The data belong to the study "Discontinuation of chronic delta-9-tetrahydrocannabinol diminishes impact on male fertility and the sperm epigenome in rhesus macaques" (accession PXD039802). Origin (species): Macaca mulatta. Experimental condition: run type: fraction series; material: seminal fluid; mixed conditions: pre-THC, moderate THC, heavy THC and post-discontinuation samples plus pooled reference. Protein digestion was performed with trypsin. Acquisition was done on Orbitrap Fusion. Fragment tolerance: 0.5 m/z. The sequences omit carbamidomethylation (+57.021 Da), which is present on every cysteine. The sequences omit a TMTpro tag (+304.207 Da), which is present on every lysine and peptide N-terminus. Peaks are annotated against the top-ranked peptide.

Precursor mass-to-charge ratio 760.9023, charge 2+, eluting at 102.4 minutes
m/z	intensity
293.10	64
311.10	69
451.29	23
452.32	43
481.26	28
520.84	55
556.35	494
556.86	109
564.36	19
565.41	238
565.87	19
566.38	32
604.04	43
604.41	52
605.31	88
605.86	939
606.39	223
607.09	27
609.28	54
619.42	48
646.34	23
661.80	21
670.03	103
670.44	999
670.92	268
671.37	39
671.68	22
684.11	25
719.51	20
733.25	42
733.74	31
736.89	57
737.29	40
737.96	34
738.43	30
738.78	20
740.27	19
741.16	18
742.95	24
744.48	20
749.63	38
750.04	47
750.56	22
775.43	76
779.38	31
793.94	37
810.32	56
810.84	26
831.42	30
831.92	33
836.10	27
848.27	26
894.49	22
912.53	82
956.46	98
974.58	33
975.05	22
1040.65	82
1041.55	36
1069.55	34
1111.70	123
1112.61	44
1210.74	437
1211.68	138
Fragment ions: 311.10 y2 +EY, 481.26 y4 +AV, 609.28 y5 +Q, 956.46 y8 +PSY, 1069.55 y9 +L, 452.32 b1 +F, 565.41 b2 +L, 749.63 b4 +PS, 912.53 b5 +Y, 1040.65 b6 +Q, 1111.70 b7 +A, 1210.74 b8 +V, 293.10 y2-18, 894.49 b5-18, 1041.55 b6 M+1, 1112.61 b7 M+1, 1211.68 b8 M+1
Suggested sequence: FLPSYQAVEY
Probability: 0.99
Modified residues: only the fixed ones | Formula: C67[13C]7H106N12[15N]2O20 | Theoretical neutral mass: 1519.7883 Da | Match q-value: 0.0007 | Species: Macaca mulatta | Observed mass: 1519.790 Da | Termini: one end was not made by the enzyme | Residues the ladder does not order: P3-S4, E9-Y10